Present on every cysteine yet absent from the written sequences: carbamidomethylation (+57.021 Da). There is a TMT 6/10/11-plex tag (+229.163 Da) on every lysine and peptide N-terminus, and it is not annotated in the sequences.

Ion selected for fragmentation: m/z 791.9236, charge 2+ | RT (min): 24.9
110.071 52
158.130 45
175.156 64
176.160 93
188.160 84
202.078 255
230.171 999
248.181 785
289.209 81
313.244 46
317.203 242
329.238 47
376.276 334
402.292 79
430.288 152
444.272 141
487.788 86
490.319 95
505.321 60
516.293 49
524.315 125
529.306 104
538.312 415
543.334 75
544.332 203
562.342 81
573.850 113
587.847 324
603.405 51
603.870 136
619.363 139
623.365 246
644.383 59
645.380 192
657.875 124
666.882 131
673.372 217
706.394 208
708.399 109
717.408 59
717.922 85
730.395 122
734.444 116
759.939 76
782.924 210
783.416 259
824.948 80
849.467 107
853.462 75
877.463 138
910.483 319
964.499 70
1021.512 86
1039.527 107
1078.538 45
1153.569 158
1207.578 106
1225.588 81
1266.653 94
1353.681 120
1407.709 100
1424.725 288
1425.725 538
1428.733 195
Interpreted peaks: 230.171 = intact tag; 289.209 = a1; 317.203 = b1; 376.276 = y1; 402.292 = a2; 430.288 = b2; 505.321 = y2; 544.332 = b3; 562.342 = y3; 619.363 = y4; 645.380 = a4; 673.372 = b4; 706.394 = y5; 730.395 = b5; 782.924 = precursor-18^2; 783.416 = precursor-17^2; 849.467 = a6; 853.462 = y6; 877.463 = b6; 910.483 = y7; 964.499 = b7; 1021.512 = b8; 1039.527 = y8; 1078.538 = b9; 1153.569 = y9; 1207.578 = b10; 1266.653 = y10
Match: SLNEGFSGGEK
Chance of being right: 0.99
Molecular formula: C63[13C]8H113N15[15N]2O23 | Monoisotopic mass: 1581.8404 Da | Error: -4.9 ppm | Explained intensity: 47% | Bond coverage: 10 of 10 | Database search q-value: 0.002 | Order not shown by the fragments: none

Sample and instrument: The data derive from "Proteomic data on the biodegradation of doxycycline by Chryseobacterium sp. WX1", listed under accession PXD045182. Taxon: Chryseobacterium sp. P567. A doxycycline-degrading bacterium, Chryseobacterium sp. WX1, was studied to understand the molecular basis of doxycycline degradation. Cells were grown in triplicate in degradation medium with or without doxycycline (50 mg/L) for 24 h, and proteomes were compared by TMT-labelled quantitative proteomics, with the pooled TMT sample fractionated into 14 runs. The proteins had been digested by trypsin. Instrument: Orbitrap Exploris 480; fragmentation: HCD.